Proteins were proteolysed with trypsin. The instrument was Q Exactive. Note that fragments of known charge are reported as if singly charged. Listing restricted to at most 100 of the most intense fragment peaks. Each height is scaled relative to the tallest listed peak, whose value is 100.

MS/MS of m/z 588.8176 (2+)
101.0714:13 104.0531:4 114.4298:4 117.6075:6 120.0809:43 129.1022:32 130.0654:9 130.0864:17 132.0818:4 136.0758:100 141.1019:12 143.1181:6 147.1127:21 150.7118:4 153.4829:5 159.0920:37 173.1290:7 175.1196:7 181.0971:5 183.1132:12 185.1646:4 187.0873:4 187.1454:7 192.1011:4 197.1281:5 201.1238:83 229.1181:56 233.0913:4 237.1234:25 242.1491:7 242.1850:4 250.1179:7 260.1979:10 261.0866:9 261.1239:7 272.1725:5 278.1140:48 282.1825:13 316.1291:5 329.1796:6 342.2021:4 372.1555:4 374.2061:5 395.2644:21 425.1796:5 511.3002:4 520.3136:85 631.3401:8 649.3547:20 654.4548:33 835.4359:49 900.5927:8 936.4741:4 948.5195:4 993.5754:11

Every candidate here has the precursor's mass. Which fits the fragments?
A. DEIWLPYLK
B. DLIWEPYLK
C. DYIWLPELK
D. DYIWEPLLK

Option B: DLIWEPYLK. A count of matched b and y ions gives 3 for A, 8 for B, 2 for C and 2 for D.

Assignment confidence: 99%
Annotated peaks:
y(1)-H2O 129.1022
y(1)-NH3 130.0864
immonium Y 136.0758
y(1) 147.1127
immonium W 159.0920
a(2) 201.1238
b(2) 229.1181
y(2)-H2O 242.1850
y(2) 260.1979
internal PY 261.1239
internal WE 316.1291
b(3) 342.2021
internal PYL 374.2061
y(4) 520.3136
y(5)-H2O 631.3401
y(5) 649.3547
y(6) 835.4359
y(7) 948.5195